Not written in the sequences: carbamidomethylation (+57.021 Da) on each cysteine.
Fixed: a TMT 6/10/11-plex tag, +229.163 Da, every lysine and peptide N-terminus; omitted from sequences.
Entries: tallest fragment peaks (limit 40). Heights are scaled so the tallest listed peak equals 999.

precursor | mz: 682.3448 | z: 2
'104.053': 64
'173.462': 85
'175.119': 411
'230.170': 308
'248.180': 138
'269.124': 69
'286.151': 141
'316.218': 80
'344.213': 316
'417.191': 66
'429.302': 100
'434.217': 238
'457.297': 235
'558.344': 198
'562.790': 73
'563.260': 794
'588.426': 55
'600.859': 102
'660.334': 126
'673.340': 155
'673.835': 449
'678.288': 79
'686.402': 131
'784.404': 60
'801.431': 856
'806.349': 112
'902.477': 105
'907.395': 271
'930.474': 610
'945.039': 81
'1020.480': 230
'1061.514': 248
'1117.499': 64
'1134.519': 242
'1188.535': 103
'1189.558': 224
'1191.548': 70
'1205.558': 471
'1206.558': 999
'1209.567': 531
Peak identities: y1 = 175.119, y3 = 434.217, y4 = 563.260, y5 = 678.288, y6 = 806.349, y7 = 907.395, y8 = 1020.480, b1 = 344.213, b2 = 457.297, b3 = 558.344, b4 = 686.402, b5 = 801.431, b6 = 930.474, b7 = 1061.514, y2-NH3 = 286.151, y3-NH3 = 417.191, b5-NH3 = 784.404, a1 = 316.218, a2 = 429.302, a6 = 902.477, precursor-H2O 2+ = 673.340, precursor-NH3 2+ = 673.835, imm(M) = 104.053, tag ion = 230.170
Proposed peptide: NLTQDEMQR [99%]
Formula: C52[13C]4H95N16[15N]O20S
Monoisotopic mass: 1362.6765 Da
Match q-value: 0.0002
Species: Homo sapiens
Observed mass: 1362.675 Da
Order taken from the database: none

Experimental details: The material is from Homo sapiens. Sample conditions: material: sperm from semen; clinical group: normal. The protein sample was treated with trypsin for digestion. The peptide ions were fragmented by HCD; the mass spectrometer was Orbitrap Fusion.